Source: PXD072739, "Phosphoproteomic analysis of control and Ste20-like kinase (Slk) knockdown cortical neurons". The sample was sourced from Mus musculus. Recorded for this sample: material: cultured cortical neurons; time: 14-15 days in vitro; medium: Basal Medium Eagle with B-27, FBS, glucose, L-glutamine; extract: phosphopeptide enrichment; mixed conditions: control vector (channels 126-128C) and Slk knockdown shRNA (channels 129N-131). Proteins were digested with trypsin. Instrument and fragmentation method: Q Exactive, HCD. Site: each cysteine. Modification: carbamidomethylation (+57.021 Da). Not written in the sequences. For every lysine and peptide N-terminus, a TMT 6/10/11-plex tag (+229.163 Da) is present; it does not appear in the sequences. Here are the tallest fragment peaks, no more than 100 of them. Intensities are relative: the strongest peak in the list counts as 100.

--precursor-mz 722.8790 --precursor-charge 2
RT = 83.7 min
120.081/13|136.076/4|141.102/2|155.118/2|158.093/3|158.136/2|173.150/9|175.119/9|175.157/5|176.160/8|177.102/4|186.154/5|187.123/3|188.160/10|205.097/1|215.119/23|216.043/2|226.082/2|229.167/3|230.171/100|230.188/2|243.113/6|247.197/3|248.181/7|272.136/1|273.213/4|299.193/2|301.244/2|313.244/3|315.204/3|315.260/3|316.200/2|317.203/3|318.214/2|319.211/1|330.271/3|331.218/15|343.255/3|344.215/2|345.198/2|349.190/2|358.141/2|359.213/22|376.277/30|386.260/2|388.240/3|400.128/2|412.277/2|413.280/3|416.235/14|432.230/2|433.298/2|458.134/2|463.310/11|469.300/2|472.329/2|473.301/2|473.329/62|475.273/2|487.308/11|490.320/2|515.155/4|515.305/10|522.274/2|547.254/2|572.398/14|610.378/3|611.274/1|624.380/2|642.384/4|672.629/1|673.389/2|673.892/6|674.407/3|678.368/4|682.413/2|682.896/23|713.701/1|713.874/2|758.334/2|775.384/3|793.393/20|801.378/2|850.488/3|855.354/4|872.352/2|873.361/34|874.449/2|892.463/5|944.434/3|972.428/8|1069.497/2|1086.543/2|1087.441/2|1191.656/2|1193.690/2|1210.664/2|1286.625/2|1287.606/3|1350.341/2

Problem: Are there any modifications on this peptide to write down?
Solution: Modified: yes (phosphorylation on Y4).

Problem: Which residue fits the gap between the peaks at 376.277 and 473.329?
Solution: The separation is 97.052, consistent with proline (P) at residue mass 97.053.

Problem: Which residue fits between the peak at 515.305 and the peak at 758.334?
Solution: Difference 243.029, in line with tyrosine (Y) with phosphorylation (residue mass 243.030).

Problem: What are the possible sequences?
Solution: EGVY[+79.9663]DVPK [very high]

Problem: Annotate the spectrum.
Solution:
- tag ion, 230.171
- y_2, 473.329
- b_5, 873.361
- y_1, 376.277
- b_1, 359.213
- a_1, 331.218
- b_2, 416.235
- y_3, 572.398
- a_3, 487.308
- b_3, 515.305
- b_6, 972.428
- precursor-H3PO4++, 673.892
- imm. Y, 136.076
- b_5-H2O, 855.354
- GVY[+79.9663]D internal, 515.155
- a_6, 944.434
- a_2, 388.240
- precursor-H2O++, 713.874
- y_7, 1086.543
- b_4, 758.334
- imm. Y(ph), 216.043
- VY[+79.9663]D internal, 458.134
- GVY[+79.9663] internal, 400.128
- y_4++, 344.215

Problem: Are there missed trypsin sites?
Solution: No site was missed.

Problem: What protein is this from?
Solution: Disabled homolog 1 (Dab1, P97318), residues 229 to 236.

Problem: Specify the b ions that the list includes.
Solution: b1, b2, b3, b4, b5 and b6.

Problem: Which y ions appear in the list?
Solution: y1, y2, y3, y4 and y7.